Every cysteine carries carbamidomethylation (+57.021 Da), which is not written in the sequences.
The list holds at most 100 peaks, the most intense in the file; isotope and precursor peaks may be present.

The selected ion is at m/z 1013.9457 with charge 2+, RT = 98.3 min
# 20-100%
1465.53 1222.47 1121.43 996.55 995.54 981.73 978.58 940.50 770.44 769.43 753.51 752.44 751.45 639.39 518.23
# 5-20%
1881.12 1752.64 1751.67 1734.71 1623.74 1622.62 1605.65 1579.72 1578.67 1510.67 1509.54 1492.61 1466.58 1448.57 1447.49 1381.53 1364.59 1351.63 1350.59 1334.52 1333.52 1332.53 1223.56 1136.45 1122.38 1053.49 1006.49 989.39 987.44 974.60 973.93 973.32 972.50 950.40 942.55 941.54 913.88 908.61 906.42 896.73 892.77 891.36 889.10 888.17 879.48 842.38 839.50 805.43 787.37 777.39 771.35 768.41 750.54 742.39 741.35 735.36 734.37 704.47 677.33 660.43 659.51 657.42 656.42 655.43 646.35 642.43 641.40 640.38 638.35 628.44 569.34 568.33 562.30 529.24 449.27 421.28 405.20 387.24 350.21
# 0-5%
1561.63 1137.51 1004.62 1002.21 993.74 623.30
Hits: {"AYDVLDQTDDNMQLEEK": "99%"}
Modified residues: none
Intensity explained: 45%
Cleavages seen: 14 of 16
Fragment matches: 350.21 b3, 405.20 y3, 421.28 a4, 449.27 b4, 518.23 y4, 562.30 b5, 646.35 y5, 677.33 b6, 777.39 y6, 787.37 b7-H2O, 805.43 b7, 839.50 y14²⁺, 891.36 y7, 906.42 b8, 978.58 y16²⁺, 989.39 y8-NH3, 1006.49 y8, 1121.43 y9, 1122.38 y9 M+1, 1136.45 b10, 1137.51 b10 M+1, 1222.47 y10, 1223.56 y10 M+1, 1332.53 y11-H2O, 1333.52 y11-NH3, 1334.52 y11-NH3 M+1, 1350.59 y11, 1351.63 y11 M+1, 1364.59 b12-NH3, 1381.53 b12, 1447.49 y12-H2O, 1448.57 y12-NH3, 1465.53 y12, 1466.58 y12 M+1, 1492.61 b13-NH3, 1509.54 b13, 1510.67 b13 M+1, 1561.63 y13-NH3, 1578.67 y13, 1579.72 y13 M+1, 1605.65 b14-NH3, 1622.62 b14, 1623.74 b14 M+1, 1734.71 b15-NH3, 1751.67 b15, 1752.64 b15 M+1

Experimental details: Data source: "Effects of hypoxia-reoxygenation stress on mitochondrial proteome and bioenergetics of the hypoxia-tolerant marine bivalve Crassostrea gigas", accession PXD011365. Sample: Magallana gigas. The sample: material: gill mitochondria; extract: phosphoprotein-enriched mitochondrial proteins. Cleavage enzyme: trypsin. Precursor fragmentation: CID. Fragment tolerance: 0.5 m/z.